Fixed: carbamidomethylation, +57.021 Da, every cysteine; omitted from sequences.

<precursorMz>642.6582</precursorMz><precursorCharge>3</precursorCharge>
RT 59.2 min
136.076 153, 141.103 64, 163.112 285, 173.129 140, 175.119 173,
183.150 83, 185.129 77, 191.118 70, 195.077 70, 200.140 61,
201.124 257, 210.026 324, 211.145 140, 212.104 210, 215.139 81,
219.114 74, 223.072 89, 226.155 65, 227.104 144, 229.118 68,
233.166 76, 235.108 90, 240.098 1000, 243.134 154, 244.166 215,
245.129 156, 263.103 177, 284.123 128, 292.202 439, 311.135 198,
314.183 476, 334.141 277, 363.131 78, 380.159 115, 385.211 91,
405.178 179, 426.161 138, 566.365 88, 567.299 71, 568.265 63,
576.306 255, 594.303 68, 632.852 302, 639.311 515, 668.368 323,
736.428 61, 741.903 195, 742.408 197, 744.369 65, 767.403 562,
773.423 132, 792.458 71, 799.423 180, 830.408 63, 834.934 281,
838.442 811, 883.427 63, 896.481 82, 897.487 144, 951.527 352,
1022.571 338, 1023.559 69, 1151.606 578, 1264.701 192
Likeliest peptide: EQADFALEALAKATYER
Match confidence: about even
Close rivals: EQADFAIEALAKATYER - about even
These differ only by I and L, which have the same mass.
What each peak is for the leading candidate: 136.076 is imm Y; 175.119 is y1; 185.129 is int AL; 191.118 is int FA-CO; 200.140 is int AK; 215.139 is int LE-CO; 219.114 is int FA; 235.108 is int DF-CO; 240.098 is b2-H2O; 243.134 is int LE; 263.103 is int DF; 311.135 is b3-H2O; 334.141 is int ADF; 385.211 is int ALEA; 405.178 is int ADFA; 426.161 is b4-H2O; 567.299 is y10-H2O 2+; 576.306 is y10 2+; 632.852 is y11 2+; 639.311 is y5; 668.368 is y12 2+; 741.903 is y13 2+; 742.408 is y13 2+ isotope; 767.403 is y6; 799.423 is y14 2+; 834.934 is y15 2+; 838.442 is y7; 951.527 is y8; 1022.571 is y9; 1151.606 is y10; 1264.701 is y11

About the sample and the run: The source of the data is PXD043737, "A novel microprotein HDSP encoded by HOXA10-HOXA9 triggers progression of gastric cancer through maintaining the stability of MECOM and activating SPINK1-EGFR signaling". Species sampled: Homo sapiens. Proteolytic enzyme: trypsin. Instrument: Q Exactive HF (fragmentation by HCD).